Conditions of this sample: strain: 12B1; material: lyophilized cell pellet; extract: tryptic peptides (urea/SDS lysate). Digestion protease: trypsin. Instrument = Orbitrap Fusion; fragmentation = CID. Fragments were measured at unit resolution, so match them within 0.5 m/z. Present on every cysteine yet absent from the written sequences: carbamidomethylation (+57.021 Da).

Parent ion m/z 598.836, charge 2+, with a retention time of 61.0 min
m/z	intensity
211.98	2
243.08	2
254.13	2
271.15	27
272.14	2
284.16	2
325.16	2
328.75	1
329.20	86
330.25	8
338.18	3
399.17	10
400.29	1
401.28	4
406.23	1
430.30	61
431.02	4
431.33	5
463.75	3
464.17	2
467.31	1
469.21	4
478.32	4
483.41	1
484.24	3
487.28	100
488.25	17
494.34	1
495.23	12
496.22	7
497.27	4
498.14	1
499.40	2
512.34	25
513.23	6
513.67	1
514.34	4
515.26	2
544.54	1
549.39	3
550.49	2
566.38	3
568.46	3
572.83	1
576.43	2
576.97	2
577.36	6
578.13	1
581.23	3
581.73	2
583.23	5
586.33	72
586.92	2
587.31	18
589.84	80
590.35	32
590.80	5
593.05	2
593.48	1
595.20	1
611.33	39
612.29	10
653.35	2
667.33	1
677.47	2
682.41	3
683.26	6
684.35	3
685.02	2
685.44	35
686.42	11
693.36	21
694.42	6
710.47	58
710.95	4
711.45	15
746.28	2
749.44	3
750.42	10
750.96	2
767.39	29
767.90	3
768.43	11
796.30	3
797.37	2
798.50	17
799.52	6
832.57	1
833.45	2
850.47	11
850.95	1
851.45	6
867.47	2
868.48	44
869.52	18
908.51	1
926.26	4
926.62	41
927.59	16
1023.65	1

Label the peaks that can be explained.
487.28 = y5; 329.20 = y3; 589.84 = p-18(2+); 586.33 = y6; 430.30 = y4; 710.47 = b7; 868.48 = b9; 926.62 = y9; 611.33 = b6; 685.44 = y7; 767.39 = b8; 271.15 = b3; 512.34 = b5; 693.36 = b7-17; 869.52 = b9+i; 488.25 = y5+i; 798.50 = y8; 927.59 = y9+i; 495.23 = b5-17; 686.42 = y7+i; 850.47 = b9-18; 399.17 = b4; 612.29 = b6+i; 750.42 = b8-17; 694.42 = b7-17+i; 513.23 = b5+i; 799.52 = y8+i; 469.21 = y5-18; 463.75 = y9(2+); 682.41 = a7; 484.24 = a5; 749.44 = b8-18; 254.13 = b3-17; 400.29 = b4+i

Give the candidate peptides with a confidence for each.
NGVQLVVGTPGR (secure)

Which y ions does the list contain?
y3, y4, y5, y6, y7, y8 and y9.

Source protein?
RNA helicase (AB1Y20_002675, A0AB34JBV0), residues 147 to 158.